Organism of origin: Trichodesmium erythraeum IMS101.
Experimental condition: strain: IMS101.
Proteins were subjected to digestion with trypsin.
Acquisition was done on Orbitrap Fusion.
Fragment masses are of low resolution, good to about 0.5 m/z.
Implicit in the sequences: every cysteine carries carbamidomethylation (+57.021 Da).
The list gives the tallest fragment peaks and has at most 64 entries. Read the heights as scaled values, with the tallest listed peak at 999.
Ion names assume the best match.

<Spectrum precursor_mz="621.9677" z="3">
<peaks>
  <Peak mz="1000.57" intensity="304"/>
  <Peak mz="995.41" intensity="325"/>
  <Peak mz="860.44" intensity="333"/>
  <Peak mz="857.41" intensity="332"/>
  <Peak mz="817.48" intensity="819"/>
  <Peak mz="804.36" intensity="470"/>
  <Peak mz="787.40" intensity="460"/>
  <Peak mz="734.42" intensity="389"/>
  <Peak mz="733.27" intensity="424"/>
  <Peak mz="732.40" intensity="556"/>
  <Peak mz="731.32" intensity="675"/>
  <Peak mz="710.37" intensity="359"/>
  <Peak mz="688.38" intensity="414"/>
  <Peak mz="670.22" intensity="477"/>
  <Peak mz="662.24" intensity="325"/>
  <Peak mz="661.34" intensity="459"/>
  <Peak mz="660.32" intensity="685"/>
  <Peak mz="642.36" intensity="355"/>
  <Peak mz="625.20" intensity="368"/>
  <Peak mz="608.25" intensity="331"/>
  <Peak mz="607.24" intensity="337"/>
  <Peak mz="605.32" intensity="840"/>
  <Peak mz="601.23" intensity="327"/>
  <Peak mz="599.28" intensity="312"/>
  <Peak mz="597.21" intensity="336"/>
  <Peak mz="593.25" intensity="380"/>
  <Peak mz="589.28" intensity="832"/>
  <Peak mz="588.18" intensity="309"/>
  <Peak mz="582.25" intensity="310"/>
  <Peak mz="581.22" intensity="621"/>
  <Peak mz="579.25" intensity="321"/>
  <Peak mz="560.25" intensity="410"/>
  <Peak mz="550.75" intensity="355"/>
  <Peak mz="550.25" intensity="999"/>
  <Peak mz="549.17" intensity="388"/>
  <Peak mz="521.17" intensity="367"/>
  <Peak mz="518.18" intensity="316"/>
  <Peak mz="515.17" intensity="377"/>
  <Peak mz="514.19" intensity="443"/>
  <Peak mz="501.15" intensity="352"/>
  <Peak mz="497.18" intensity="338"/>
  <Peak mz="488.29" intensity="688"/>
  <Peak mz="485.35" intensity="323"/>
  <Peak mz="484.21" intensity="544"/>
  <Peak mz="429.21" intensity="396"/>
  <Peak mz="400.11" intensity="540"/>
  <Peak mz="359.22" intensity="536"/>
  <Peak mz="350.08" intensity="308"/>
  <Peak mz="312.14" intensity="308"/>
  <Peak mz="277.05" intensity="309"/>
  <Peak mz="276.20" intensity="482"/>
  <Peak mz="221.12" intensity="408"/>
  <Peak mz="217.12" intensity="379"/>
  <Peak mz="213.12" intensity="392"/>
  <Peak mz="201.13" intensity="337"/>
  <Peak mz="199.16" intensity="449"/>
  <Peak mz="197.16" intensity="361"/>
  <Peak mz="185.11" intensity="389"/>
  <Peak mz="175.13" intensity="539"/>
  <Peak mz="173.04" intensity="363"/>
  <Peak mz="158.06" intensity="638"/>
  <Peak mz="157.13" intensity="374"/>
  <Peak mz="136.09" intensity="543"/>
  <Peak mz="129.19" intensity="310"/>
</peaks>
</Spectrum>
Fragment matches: 175.13 -> y1, 359.22 -> y3, 488.29 -> y4, 589.28 -> y5, 660.32 -> y6, 731.32 -> y7, 860.44 -> y8, 817.48 -> y14^2
Assignment: ETVLWTNCEAATEIAR
Reliability: 0.99
Not ruled out: none close
Modified residues: only the fixed ones
Mass error: -1.1 ppm
Backbone bonds with an ion: 8 of 15
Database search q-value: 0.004
Protein: Ribonuclease, Rne/Rng family (Tery_0483, Q118Y5)
Species: Trichodesmium erythraeum
Neutral mass: 1862.881 Da